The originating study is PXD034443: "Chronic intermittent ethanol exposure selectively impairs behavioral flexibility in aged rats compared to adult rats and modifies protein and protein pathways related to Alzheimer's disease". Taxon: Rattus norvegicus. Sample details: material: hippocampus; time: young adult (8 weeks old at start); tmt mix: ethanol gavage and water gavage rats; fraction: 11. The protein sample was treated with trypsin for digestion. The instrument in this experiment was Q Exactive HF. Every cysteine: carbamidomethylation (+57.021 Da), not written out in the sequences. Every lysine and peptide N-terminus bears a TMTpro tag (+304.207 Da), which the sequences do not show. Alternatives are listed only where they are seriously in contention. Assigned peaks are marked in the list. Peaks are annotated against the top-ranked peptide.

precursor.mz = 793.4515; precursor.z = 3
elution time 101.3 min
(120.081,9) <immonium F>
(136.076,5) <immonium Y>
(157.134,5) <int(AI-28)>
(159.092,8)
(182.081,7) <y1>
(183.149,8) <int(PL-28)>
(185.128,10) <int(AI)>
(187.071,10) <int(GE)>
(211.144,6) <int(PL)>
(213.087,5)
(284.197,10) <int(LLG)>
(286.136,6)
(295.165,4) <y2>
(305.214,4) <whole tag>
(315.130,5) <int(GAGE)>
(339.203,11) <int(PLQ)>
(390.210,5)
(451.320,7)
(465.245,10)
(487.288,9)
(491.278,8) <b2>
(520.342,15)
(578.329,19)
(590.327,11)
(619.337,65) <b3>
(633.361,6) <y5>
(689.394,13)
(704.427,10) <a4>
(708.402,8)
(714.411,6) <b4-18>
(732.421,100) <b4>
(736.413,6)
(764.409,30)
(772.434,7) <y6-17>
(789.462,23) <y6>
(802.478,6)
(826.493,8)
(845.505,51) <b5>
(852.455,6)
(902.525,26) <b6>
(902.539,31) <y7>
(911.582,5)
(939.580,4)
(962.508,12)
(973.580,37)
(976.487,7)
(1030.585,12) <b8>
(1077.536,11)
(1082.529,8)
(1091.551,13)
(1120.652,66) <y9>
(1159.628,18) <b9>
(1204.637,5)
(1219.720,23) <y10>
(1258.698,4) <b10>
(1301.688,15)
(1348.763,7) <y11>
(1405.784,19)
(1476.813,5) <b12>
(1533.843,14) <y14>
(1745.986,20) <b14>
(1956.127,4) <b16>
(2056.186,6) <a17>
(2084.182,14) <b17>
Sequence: GEQLLGAGEVFAIRPLQLY 0.99
Mods: only the fixed ones
Monoisotopic mass: 2377.3330 Da
Intensity explained: 67%
Protein match: Nischarin (Nisch, Q4G017)
Position in protein: 138-156
Taxon: Rattus norvegicus
Order not shown by the fragments: G1-E2, A7-G8, F11-A12, P15-L16